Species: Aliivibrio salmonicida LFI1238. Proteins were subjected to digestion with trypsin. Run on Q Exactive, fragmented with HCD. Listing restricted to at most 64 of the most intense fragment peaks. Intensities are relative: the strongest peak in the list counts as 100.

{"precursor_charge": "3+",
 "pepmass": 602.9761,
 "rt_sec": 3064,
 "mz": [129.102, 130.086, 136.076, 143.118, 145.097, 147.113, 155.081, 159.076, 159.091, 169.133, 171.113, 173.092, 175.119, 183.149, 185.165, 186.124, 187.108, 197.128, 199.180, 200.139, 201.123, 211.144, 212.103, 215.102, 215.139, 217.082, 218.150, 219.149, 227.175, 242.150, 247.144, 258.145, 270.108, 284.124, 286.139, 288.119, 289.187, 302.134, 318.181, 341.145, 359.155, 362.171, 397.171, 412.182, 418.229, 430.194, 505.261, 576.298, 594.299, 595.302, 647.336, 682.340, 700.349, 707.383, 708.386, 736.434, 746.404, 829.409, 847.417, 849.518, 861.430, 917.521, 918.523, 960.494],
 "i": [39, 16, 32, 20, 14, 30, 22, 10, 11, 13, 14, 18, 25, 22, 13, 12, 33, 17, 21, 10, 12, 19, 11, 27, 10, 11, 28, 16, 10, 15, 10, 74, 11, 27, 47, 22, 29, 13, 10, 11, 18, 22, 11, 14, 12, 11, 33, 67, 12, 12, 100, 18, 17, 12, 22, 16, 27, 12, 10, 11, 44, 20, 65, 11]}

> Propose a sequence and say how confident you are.
ATELDGLFVDVAASEAAK (secure, 99%)

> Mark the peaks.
[(147.11, "y1"), (218.15, "y2"), (289.19, "y3"), (145.10, "y3^2+"), (418.23, "y4"), (505.26, "y5"), (576.30, "y6"), (647.34, "y7"), (746.40, "y8"), (861.43, "y9"), (960.49, "y10"), (173.09, "b2"), (302.13, "b3"), (700.35, "b7"), (847.42, "b8"), (129.10, "y1-H2O"), (130.09, "y1-NH3"), (200.14, "y2-H2O"), (201.12, "y2-NH3"), (155.08, "b2-H2O"), (284.12, "b3-H2O"), (682.34, "b7-H2O"), (829.41, "b8-H2O"), (242.15, "int(VAA)"), (270.11, "int(ASE-H2O)"), (286.14, "int(LDG)"), (288.12, "int(ASE)"), (318.18, "int(GLF)"), (359.16, "int(AASE)"), (362.17, "int(FVD)")]

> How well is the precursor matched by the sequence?
The calculated m/z equals 602.9755; accordingly, the error equals +1.0 ppm.

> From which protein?
Isoleucine--tRNA ligase (ileS, B6EMY6), residues 897 to 914.

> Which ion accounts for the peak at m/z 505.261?
Peak m/z 505.261 -> y5: the last 5 residues (SEAAK), charge 1+.

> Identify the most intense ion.
Peak m/z 647.336 -> y7: the last 7 residues (AASEAAK), charge 1+.